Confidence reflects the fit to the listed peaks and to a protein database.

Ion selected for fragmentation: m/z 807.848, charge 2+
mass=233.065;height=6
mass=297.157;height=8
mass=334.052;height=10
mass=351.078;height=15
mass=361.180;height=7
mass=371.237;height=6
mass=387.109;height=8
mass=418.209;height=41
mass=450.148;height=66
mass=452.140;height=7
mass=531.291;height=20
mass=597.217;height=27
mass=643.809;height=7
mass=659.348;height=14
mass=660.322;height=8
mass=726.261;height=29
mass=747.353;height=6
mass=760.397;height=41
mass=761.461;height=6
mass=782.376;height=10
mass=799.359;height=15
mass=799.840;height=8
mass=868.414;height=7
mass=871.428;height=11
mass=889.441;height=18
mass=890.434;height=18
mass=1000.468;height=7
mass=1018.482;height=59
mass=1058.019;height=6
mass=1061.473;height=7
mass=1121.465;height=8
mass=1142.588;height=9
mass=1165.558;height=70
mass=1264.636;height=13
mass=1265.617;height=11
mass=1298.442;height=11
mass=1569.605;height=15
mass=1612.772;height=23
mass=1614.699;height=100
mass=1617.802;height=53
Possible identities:
1. C(cys)QVFEETQIGGER, probability 0.90
Mods: cysteinylation on C1
Matched intensity: 66%
Cleavages seen: 9 of 12
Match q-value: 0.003
Protein match: T-complex protein 1 subunit eta (CCT7, Q99832)
Peak annotations: 1614.699 [precursor]; 1165.558 [y(10)]; 450.148 [b(3)]; 1018.482 [y(9)]; 418.209 [y(4)]; 760.397 [y(7)]; 726.261 [b(5)]; 597.217 [b(4)]; 531.291 [y(5)]; 889.441 [y(8)]; 351.078 [b(2)]; 659.348 [y(6)]; 871.428 [y(8)-H2O]; 334.052 [b(2)-NH3]; 1000.468 [y(9)-H2O]; 361.180 [y(3)]

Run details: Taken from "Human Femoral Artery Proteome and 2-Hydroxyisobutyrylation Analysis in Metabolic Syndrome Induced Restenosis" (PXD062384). The sample derives from Homo sapiens. Proteolysis was carried out with trypsin. Acquisition was done on timsTOF Pro. The software merged each recognised isotope cluster into one peak at charge 1.